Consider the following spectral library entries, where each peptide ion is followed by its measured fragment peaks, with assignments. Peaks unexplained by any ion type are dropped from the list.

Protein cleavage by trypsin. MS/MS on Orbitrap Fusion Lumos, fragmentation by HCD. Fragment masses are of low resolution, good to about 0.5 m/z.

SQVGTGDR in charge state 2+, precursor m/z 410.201
peak 158.08 / 240 y1-NH3
peak 175.12 / 1614 y1
peak 188.10 / 298 a2
peak 198.14 / 262 b2-H2O
peak 199.07 / 746 b2-NH3
peak 216.13 / 5815 b2
peak 290.15 / 199 y2
peak 315.24 / 470 b3
peak 330.17 / 330 y3-NH3
peak 347.19 / 734 y3
peak 430.19 / 237 y4-H2O
peak 431.21 / 336 y4-NH3
peak 448.21 / 903 y4
peak 487.26 / 497 y5-H2O
peak 488.26 / 705 y5-NH3
peak 489.25 / 212 y5-NH3 13C
peak 505.25 / 8442 y5
peak 506.23 / 2169 y5 13C
peak 586.35 / 466 y6-H2O
peak 587.34 / 882 y6-NH3
peak 588.38 / 170 y6-NH3 13C
peak 604.35 / 10000 y6
peak 715.41 / 1600 y7-NH3
peak 716.28 / 711 y7-NH3 13C
Conf.: confident, 99%

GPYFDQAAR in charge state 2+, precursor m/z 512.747
peak 155.05 / 3391 b2
peak 175.10 / 1195 y1
peak 229.11 / 447 y2-NH3
peak 290.16 / 737 a3
peak 317.23 / 606 y3
peak 318.18 / 2025 b3
peak 435.80 / 403 y7²⁺
peak 437.29 / 839 a4
peak 445.29 / 2915 y4
peak 446.31 / 961 y4 13C
peak 484.43 / 2242 y8²⁺
peak 560.32 / 5518 y5
peak 561.22 / 1754 y5 13C
peak 707.40 / 10000 y6
peak 870.44 / 7520 y7
peak 871.45 / 3723 y7 13C
Conf.: confident, 99%